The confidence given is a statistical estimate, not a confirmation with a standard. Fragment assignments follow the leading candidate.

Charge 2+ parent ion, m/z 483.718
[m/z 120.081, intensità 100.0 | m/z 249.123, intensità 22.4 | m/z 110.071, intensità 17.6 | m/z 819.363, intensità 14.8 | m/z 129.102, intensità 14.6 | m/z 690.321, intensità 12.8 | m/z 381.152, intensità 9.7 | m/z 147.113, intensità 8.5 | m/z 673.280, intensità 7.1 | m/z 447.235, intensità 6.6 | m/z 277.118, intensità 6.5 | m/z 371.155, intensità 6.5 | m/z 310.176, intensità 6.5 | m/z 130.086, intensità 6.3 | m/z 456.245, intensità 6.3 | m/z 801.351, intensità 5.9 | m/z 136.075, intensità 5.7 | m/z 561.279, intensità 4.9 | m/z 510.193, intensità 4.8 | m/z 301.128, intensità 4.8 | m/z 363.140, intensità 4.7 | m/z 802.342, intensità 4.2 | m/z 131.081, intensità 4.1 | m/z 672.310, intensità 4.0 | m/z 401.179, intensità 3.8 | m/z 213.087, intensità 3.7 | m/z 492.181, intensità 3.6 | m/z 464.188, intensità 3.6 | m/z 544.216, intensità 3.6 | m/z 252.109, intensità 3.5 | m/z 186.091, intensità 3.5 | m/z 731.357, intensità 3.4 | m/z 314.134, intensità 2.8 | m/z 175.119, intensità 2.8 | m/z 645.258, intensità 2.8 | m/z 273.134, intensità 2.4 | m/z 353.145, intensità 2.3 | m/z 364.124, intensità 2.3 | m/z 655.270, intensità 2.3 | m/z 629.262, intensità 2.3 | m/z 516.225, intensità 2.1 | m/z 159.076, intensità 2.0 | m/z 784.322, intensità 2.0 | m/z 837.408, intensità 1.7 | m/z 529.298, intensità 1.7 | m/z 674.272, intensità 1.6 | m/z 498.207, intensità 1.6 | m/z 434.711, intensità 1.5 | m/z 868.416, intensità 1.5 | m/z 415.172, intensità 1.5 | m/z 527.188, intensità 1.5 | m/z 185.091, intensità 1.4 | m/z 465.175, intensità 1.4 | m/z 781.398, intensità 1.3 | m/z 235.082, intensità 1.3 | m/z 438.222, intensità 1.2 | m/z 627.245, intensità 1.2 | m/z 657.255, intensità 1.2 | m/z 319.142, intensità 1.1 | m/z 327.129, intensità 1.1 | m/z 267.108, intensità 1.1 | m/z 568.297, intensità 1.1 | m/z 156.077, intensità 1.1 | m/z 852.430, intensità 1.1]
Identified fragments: 147.113 y1 | 310.176 y2 | 447.235 y3 | 561.279 y4 | 690.321 y5 | 819.363 y6 | 277.118 b2 | 657.255 b5 | 129.102 y1-18 | 130.086 y1-17 | 672.310 y5-18 | 801.351 y6-18 | 802.342 y6-17 | 401.179 y6-18^2 | 249.123 a2 | 252.109 NH internal | 273.134 HY-28 internal | 301.128 HY internal | 363.140 ENH-18 internal | 381.152 ENH internal | 415.172 NHY internal | 510.193 EENH internal | 544.216 ENHY internal | 110.071 imm. H | 120.081 imm. F | 136.075 imm. Y
Rank 1: FEENHYK, 99%
PTMs: none
Elemental formula: C44H59N11O14
Share of listed intensity explained: 76%
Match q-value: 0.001
Protein: Metalloreductase STEAP3 (Steap3, Q8CI59)
Protein's organism: Mus musculus
Neutral mass: 965.421 Da
Termini: one end was not made by the enzyme
Residues whose order the peaks leave open: none

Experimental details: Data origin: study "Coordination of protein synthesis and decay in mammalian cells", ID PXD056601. The sample originates from Mus musculus. Proteolysis was carried out with trypsin. Which instrument and fragmentation? Orbitrap Exploris 480 and HCD.